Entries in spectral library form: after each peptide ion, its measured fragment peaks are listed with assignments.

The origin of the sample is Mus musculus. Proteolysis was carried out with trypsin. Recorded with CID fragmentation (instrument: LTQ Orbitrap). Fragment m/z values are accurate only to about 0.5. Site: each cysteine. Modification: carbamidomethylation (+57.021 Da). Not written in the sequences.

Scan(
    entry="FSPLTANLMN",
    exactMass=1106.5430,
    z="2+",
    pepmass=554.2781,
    moz=[976.7,975.5,959.6,958.5,943.6,942.7,871.6,844.7,827.6,780.5,773.7,757.4,738.7,732.6,731.5,719.0,715.7,714.4,671.5,664.5,663.4,650.1,639.1,618.4,617.4,616.3,600.5,599.4,595.3,594.4,562.3,546.3,545.4,544.3,543.2,542.4,539.1,538.1,537.0,536.2,532.3,529.4,528.4,526.4,497.9,496.3,493.0,492.3,491.3,481.5,480.4,472.5,471.8,468.4,463.4,445.3,441.6,436.5,417.4,377.3,359.3,331.4,299.3,264.3],
    rel=[5.95,9.99,3.07,5.47,3.72,2.69,3.07,6.14,2.53,2.49,6.38,2.68,2.56,3.88,22.42,3.01,2.47,5.68,2.50,5.80,20.92,7.15,4.93,27.54,96.78,2.53,7.58,17.20,5.14,13.22,3.21,11.41,25.02,2.54,3.91,4.10,2.81,3.74,29.71,5.55,2.46,5.17,15.99,3.75,3.47,6.95,2.65,23.43,100.00,3.19,3.90,4.88,11.12,4.31,2.55,17.30,5.83,2.70,3.79,14.05,3.01,3.64,3.00,4.59],
    assignment=["b9 iso1","b9","b9-NH3 iso1","b9-NH3","y9-NH3","","","b8","b8-NH3","","","","","b7 iso1","b7","","","b7-NH3","","y6 iso1","y6","","","b6 iso1","b6","","b6-H2O iso1","b6-H2O","","","y5","","precursor-H2O²⁺","","","","","","","","","b5-H2O iso1","b5-H2O","","","","","y4 iso1","y4","","","","","","","b4","","","a4","y3","y3-H2O","","","y2"]
)
Probability: 0.99